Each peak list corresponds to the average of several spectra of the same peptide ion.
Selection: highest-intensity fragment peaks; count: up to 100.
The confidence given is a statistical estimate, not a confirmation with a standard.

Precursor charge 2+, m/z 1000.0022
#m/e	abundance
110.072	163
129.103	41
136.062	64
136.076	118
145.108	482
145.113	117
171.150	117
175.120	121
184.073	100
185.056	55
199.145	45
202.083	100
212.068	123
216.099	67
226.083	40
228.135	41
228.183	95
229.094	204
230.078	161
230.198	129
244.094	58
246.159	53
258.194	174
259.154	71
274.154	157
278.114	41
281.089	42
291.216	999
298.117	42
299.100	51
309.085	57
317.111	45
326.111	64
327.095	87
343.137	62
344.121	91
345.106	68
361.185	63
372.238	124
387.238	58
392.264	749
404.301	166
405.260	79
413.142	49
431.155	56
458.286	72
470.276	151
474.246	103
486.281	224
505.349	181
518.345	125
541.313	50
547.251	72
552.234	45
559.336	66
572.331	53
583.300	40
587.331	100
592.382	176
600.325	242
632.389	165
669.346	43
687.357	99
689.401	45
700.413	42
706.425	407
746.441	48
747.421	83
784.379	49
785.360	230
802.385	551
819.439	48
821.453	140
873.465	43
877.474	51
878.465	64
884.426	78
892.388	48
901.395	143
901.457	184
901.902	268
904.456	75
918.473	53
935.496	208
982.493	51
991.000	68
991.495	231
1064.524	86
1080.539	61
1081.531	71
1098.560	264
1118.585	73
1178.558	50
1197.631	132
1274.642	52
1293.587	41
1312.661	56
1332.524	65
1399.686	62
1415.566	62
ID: (itraq4)-INNNSDVYNDNSITK(itraq4) 0.99
Modifications: an iTRAQ 4-plex tag on the N-terminus and an iTRAQ 4-plex tag on K15
Elemental formula: C78[13C]6H135N23[15N]2O31
Calculated monoisotopic mass: 1997.9898 Da
Share of listed intensity explained: 65%
Order taken from the database: none
Peak identities: {"291.216": "y1", "392.264": "y2", "802.385": "b6", "145.108": "cleaved tag", "706.425": "y5", "1098.560": "y8", "600.325": "b4", "991.495": "prec-NH3 2+", "785.360": "b6-NH3", "486.281": "b3", "935.496": "y7", "229.094": "int NN", "901.457": "b7", "505.349": "y3", "592.382": "y4", "258.194": "b1", "230.078": "int ND", "821.453": "y6", "1197.631": "y9", "230.198": "a1", "372.238": "b2", "136.076": "immonium Y", "202.083": "int NS", "184.073": "int NS-H2O", "687.357": "b5", "344.121": "int NDN", "1064.524": "b8", "884.426": "b7-NH3", "458.286": "a3", "1081.531": "y8-NH3", "991.000": "prec-H2O 2+", "1399.686": "y11", "343.137": "int NNN", "431.155": "int NNSD", "1312.661": "y10", "572.331": "a4", "918.473": "y7-NH3", "299.100": "int NSD-H2O", "1178.558": "b9", "784.379": "b6-H2O", "689.401": "y5-NH3", "317.111": "int NSD", "873.465": "a7", "669.346": "b5-H2O", "278.114": "int YN", "1293.587": "b10", "583.300": "b4-NH3"}

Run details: Taxon: Plasmodium falciparum. Fragmentation was carried out by HCD.